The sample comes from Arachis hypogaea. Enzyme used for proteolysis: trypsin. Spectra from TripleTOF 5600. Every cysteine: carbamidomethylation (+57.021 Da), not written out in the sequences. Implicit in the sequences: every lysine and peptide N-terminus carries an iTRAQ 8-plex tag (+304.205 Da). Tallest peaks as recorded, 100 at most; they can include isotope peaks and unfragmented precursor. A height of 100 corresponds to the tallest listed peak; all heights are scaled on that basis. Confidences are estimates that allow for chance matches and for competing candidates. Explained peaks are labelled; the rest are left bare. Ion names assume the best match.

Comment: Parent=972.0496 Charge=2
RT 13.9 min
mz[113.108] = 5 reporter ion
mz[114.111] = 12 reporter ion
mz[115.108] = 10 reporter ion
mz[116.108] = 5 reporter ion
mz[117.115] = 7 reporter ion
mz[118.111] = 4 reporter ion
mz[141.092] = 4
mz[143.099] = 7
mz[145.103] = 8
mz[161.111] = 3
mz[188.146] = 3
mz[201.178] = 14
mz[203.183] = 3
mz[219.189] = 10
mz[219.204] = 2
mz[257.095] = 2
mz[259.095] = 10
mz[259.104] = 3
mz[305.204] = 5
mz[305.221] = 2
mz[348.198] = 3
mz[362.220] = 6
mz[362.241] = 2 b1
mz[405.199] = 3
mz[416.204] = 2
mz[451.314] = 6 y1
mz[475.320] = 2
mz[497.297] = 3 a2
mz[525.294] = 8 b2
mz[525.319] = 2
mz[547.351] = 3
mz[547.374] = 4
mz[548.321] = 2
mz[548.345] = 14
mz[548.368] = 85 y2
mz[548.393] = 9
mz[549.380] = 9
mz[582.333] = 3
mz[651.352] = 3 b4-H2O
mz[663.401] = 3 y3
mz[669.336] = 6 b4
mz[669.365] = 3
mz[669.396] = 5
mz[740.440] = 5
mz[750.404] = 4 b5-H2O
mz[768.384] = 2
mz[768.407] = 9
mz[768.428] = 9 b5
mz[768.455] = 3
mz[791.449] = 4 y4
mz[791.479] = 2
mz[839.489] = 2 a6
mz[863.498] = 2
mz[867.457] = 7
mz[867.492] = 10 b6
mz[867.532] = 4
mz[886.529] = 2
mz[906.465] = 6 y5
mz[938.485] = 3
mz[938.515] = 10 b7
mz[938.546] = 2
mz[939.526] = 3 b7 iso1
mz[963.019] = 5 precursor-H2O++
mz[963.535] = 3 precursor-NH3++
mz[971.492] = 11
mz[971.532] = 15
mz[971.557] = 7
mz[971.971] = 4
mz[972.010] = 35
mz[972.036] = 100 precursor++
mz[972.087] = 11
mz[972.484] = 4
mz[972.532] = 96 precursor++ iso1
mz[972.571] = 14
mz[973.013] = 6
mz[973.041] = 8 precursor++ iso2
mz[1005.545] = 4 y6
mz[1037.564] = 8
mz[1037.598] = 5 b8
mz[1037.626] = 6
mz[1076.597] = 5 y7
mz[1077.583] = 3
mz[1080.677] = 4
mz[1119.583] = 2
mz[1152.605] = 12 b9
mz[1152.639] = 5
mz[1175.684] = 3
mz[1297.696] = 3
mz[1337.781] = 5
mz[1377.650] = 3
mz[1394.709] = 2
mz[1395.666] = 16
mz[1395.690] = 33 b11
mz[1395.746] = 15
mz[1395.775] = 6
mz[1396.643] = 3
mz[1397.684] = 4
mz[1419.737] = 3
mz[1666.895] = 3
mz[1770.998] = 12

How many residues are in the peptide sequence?
Number of residues: 13.

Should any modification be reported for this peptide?
Modifications to report: none.

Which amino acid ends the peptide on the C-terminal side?
The residue is lysine (K).

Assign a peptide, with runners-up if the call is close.
GYGSVVAVDQDPK - 99%

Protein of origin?
Photosystem I reaction center subunit IV A (Ahy_A02g008241, A0A445EE04), residues 180 to 192; number of other genes with the same peptide: 3.

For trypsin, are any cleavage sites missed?
No missed cleavages.

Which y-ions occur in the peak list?
y1, y2, y3, y4, y5, y6 and y7.